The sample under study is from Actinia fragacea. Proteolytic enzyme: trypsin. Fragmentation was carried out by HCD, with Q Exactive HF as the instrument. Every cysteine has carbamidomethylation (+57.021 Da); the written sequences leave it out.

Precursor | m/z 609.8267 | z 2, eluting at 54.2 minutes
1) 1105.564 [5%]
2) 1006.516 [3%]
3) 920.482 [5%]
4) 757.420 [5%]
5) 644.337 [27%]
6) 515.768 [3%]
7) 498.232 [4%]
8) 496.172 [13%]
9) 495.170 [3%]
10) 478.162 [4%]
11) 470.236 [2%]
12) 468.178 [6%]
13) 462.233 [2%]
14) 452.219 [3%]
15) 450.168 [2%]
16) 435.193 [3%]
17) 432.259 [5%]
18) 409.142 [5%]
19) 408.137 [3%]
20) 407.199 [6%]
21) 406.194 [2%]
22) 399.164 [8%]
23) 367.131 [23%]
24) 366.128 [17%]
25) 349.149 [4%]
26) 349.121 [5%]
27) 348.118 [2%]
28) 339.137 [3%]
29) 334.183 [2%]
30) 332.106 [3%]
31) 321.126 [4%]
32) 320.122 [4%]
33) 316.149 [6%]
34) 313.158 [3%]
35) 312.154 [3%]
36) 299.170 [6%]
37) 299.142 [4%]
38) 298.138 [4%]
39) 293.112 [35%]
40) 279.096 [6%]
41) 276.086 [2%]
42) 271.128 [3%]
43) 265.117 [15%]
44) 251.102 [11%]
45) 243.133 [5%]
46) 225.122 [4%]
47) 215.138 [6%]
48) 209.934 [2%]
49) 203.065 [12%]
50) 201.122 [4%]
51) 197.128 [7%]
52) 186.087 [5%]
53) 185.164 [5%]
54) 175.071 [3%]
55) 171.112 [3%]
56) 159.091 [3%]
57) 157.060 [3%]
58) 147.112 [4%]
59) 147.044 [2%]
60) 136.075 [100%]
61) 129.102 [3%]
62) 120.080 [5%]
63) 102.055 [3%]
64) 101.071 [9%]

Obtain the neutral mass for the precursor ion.
Mass (neutral) 1217.639 Da, computed as (m/z − 1.00728) × 2.

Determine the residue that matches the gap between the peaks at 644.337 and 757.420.
gap=113.083; residue=leucine or isoleucine (L/I); residue mass=113.084

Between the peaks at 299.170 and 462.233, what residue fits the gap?
The distance between the peaks is 163.063, which fits the residue mass of tyrosine (Y), 163.063.

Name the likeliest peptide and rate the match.
#1 IGQYIPDWVK | 0.99

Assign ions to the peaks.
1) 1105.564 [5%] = y9
2) 1006.516 [3%] = ?
3) 920.482 [5%] = y7
4) 757.420 [5%] = y6
5) 644.337 [27%] = y5
6) 515.768 [3%] = y8-H2O 2+
7) 498.232 [4%] = PDWV internal
8) 496.172 [13%] = ?
9) 495.170 [3%] = ?
10) 478.162 [4%] = ?
11) 470.236 [2%] = ?
12) 468.178 [6%] = ?
13) 462.233 [2%] = b4
14) 452.219 [3%] = ?
15) 450.168 [2%] = ?
16) 435.193 [3%] = ?
17) 432.259 [5%] = y3
18) 409.142 [5%] = ?
19) 408.137 [3%] = ?
20) 407.199 [6%] = ?
21) 406.194 [2%] = ?
22) 399.164 [8%] = PDW internal
23) 367.131 [23%] = ?
24) 366.128 [17%] = ?
25) 349.149 [4%] = GQY internal
26) 349.121 [5%] = ?
27) 348.118 [2%] = ?
28) 339.137 [3%] = ?
29) 334.183 [2%] = ?
30) 332.106 [3%] = ?
31) 321.126 [4%] = ?
32) 320.122 [4%] = ?
33) 316.149 [6%] = ?
34) 313.158 [3%] = ?
35) 312.154 [3%] = ?
36) 299.170 [6%] = b3
37) 299.142 [4%] = ?
38) 298.138 [4%] = ?
39) 293.112 [35%] = ?
40) 279.096 [6%] = ?
41) 276.086 [2%] = ?
42) 271.128 [3%] = ?
43) 265.117 [15%] = ?
44) 251.102 [11%] = ?
45) 243.133 [5%] = ?
46) 225.122 [4%] = ?
47) 215.138 [6%] = ?
48) 209.934 [2%] = ?
49) 203.065 [12%] = ?
50) 201.122 [4%] = ?
51) 197.128 [7%] = ?
52) 186.087 [5%] = ?
53) 185.164 [5%] = ?
54) 175.071 [3%] = ?
55) 171.112 [3%] = b2
56) 159.091 [3%] = Imm-W
57) 157.060 [3%] = ?
58) 147.112 [4%] = y1
59) 147.044 [2%] = ?
60) 136.075 [100%] = Imm-Y
61) 129.102 [3%] = y1-H2O
62) 120.080 [5%] = ?
63) 102.055 [3%] = ?
64) 101.071 [9%] = Imm-Q